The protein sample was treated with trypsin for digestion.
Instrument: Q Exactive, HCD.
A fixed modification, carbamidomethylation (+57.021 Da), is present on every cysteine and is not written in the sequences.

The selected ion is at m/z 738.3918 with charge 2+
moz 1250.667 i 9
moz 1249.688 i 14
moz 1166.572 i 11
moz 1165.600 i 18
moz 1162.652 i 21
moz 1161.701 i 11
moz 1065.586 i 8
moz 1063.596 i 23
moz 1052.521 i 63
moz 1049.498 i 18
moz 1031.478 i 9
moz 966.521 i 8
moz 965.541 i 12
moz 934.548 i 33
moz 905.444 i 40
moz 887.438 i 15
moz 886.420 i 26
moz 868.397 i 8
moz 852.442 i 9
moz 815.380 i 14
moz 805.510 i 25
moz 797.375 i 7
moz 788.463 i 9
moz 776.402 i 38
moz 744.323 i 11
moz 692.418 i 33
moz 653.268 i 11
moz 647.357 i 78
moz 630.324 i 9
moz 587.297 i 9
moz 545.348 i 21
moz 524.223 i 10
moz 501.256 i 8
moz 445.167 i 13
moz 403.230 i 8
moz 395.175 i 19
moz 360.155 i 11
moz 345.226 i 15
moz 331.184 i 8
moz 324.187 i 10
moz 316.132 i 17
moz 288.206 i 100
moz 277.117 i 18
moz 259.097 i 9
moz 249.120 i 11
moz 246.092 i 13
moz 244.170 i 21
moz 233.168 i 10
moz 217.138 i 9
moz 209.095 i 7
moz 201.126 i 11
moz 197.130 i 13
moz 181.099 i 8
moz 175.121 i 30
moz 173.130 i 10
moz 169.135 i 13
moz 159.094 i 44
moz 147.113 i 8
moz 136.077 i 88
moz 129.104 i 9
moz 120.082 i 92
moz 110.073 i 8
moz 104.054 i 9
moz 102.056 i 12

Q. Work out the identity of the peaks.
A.
288.206,y2
120.082,immonium F
159.094,immonium W
934.548,y8
692.418,y6
175.121,y1
805.510,y7
1063.596,y9
545.348,y5
395.175,b3-H2O
345.226,y3
102.056,a1
653.268,b5-H2O
524.223,b4-H2O
209.095,b2-H2O

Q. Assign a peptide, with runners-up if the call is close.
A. {"EPWEELFSIGLR": 0.99}

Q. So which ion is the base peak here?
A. m/z 288.206: y2, the last 2 residues (LR), charge 1+.